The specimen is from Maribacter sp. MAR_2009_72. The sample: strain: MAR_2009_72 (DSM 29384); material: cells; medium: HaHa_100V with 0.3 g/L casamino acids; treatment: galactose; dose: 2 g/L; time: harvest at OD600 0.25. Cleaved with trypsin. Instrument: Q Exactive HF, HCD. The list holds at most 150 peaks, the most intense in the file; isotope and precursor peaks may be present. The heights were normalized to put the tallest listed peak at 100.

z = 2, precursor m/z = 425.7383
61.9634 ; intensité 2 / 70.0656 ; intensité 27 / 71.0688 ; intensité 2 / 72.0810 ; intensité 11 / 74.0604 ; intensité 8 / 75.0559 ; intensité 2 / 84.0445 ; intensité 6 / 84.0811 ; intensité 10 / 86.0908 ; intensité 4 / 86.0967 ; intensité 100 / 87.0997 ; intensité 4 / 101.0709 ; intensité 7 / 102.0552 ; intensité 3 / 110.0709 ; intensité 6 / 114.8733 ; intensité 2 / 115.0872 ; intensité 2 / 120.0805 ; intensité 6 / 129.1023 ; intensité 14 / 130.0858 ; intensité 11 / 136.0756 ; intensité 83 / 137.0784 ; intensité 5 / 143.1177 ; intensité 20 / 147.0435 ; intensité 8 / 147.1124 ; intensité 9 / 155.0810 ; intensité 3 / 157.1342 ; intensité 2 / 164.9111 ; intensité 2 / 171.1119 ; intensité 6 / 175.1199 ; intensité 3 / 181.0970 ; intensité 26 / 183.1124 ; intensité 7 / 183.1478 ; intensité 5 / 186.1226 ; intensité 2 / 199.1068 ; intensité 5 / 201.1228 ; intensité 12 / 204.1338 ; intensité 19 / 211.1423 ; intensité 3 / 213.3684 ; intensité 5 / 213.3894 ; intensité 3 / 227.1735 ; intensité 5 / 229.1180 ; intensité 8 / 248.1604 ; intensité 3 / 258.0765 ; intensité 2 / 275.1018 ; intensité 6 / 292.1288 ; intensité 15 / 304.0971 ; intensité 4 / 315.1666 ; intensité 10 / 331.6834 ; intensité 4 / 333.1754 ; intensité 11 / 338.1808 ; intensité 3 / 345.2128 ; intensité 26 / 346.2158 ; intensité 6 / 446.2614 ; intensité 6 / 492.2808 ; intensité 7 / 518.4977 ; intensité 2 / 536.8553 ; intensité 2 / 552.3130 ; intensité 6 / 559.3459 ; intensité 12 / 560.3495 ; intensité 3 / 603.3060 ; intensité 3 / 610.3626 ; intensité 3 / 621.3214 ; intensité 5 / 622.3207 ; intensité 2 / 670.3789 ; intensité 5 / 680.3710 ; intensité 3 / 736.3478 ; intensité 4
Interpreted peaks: 86.0967 [L/I immonium], 136.0756 [Y immonium], 204.1338 [y2+], 292.1288 [b2+], 129.1023 [y1-H2O+], 559.3459 [y5+], 333.1754 [y3+], 130.0858 [y1-NH3+], 84.0811 [K-NH3 immonium], 315.1666 [y3-H2O+], 147.1124 [y1+], 101.0709 [Q immonium], 275.1018 [b2-NH3+], 84.0445 [E-H2O immonium], 446.2614 [y4+], 137.0784 [Y immonium 13C], 670.3789 [y6-NH3+], 227.1735 [internal-LI], 87.0997 [L/I immonium 13C], 560.3495 [y5+ 13C], 102.0552 [E immonium], 186.1226 [y2-H2O+]
Hits:
#1 YQLIEGK, 99%
Modifications: none | Formula: C39H63N9O12 | Calculated mass: 849.4596 Da | Precursor mass error: +2.9 ppm | Explained intensity: 56% | Cleavages seen: 5 of 6 | Neutral mass: 849.462 Da | Stretches of unproven order: Y1-Q2
Likely co-fragmented peptide: LDEFPTK, 2+, precursor 425.22. Ions: 229.1180 [b2+], 248.1604 [y2+], 345.2128 [y3+], 492.2808 [y4+], 621.3214 [y5+], 736.3478 [y6+]